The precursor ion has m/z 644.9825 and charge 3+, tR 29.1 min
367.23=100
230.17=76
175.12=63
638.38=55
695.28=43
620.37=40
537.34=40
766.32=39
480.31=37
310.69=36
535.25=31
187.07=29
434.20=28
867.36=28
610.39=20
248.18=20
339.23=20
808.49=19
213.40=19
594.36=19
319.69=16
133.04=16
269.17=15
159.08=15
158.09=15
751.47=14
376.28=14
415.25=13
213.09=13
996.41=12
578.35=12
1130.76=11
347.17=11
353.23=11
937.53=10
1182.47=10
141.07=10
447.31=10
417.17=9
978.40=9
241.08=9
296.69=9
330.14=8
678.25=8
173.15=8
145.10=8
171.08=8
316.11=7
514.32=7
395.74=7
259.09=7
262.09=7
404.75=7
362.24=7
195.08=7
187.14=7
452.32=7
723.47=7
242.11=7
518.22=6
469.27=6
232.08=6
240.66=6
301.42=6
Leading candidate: (+229.16)-HLGTLGEETAC(+57.02)TSGDR
ID confidence: 0.99
Formula: C75[13C]4H130N23[15N]O30S
Share of listed intensity explained: 82%
Backbone bonds with an ion: 14 of 15
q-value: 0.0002
From protein: Myosin phosphatase Rho-interacting protein (Mprip, Q5SWZ5)
Residues: 1481-1496
Species: Mus musculus
Observed mass: 1931.926 Da
Order taken from the database: G14-D15
Labelled peaks:
immonium C(cam) 133.04
GT-H2O internal 141.07
y1-NH3 158.09
GT internal 159.08
y1 175.12
GE internal 187.07
intact tag 230.17
AC(+57.02) internal 232.08
b2++ 240.66
EE-H2O internal 241.08
EE internal 259.09
C(+57.02)T internal 262.09
b3++ 269.17
b4-H2O++ 310.69
GEE internal 316.11
b4++ 319.69
y3-NH3 330.14
a1 339.23
y3 347.17
b1 367.23
b6-H2O++ 395.74
b6++ 404.75
y4-NH3 417.17
y4 434.20
a2 452.32
b7++ 469.27
b2 480.31
y5-NH3 518.22
y5 535.25
b3 537.34
a4 610.39
b4-H2O 620.37
b4 638.38
y6-NH3 678.25
y6 695.28
a5 723.47
b5 751.47
y7 766.32
b6 808.49
y8 867.36
b7 937.53
y9-H2O 978.40
y9 996.41
y11 1182.47

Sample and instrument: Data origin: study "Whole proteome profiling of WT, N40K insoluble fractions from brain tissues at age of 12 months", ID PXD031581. The sample was taken from Mus musculus. Experimental condition: run type: fraction series; material: hippocampus; time: 12 months of age; extract: RIPA-insoluble fraction (8 M urea, 2% SDS); tmt mix: wild type and N40K transgenic; fraction: 33. The peptides result from digestion with trypsin. Instrument: Q Exactive HF, HCD.